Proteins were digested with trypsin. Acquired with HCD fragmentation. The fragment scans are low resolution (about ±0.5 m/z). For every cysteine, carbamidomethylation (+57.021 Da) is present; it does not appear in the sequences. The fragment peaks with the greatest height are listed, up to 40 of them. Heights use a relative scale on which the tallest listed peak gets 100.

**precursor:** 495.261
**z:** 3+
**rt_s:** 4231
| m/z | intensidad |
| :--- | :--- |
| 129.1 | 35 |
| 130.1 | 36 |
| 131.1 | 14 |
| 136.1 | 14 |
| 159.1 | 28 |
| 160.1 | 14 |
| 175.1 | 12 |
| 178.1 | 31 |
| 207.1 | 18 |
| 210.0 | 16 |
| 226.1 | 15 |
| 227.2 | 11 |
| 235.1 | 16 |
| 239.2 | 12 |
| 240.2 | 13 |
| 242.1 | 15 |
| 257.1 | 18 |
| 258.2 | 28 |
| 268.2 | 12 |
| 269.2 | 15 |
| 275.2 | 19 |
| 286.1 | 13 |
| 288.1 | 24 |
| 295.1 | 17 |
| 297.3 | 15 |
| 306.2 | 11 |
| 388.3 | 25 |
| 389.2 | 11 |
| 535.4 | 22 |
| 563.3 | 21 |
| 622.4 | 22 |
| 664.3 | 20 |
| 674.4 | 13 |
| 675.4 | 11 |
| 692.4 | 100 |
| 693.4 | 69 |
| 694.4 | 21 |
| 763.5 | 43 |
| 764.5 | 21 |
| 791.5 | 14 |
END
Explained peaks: y12++ at 692.4 | b7 at 763.5 | y5 at 622.4 | y4 at 535.4 | b7 isotope at 764.5 | b4++ at 239.2 | y1 at 175.1 | y2 at 306.2
What it could be:
1. [Carbamyl]-GKTFTANVSKTMR | 0.40